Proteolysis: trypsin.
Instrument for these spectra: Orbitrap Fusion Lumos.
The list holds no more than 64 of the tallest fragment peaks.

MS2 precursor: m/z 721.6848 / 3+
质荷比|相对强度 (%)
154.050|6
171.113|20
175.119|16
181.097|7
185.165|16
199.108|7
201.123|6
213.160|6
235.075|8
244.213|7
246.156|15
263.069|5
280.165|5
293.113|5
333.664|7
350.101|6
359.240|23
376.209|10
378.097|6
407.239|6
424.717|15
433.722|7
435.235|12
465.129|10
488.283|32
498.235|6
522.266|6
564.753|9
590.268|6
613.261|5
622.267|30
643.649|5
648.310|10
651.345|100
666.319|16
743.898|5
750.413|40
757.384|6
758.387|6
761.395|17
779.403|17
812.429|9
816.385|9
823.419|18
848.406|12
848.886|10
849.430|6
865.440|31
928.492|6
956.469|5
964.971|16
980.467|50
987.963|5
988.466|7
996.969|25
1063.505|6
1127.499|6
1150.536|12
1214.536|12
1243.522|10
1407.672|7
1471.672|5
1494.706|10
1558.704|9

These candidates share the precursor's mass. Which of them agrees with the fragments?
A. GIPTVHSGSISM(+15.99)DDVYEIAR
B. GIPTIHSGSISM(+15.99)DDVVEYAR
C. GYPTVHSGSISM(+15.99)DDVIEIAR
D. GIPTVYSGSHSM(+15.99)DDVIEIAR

Best fit: A
The b and y ions that match come to 14 for A, 4 for B, 4 for C and 6 for D.

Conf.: 95%
Assignments: b2 = 171.113, y1 = 175.119, int PT-H2O = 181.097, int PT = 199.108, int TV = 201.123, int SM(+15.99) = 235.075, y2 = 246.156, int M(+15.99)D = 263.069, int YE = 293.113, int SM(+15.99)D = 350.101, y3 = 359.240, int M(+15.99)DD = 378.097, int PTVH = 435.235, int SM(+15.99)DD = 465.129, y4 = 488.283, int PTVHS = 522.266, y5 = 651.345, y6 = 750.413, y7-NH3 = 848.406, y7 = 865.440, y18-CH4SO 2+ = 964.971, y8 = 980.467, y18-H2O 2+ = 987.963, y18-H2O 2+ iso1 = 988.466, y18 2+ = 996.969, y9-CH4SO = 1063.505, y9 = 1127.499, y10-CH4SO = 1150.536, y10 = 1214.536, y13-CH4SO = 1407.672, y13 = 1471.672, y14-CH4SO = 1494.706, y14 = 1558.704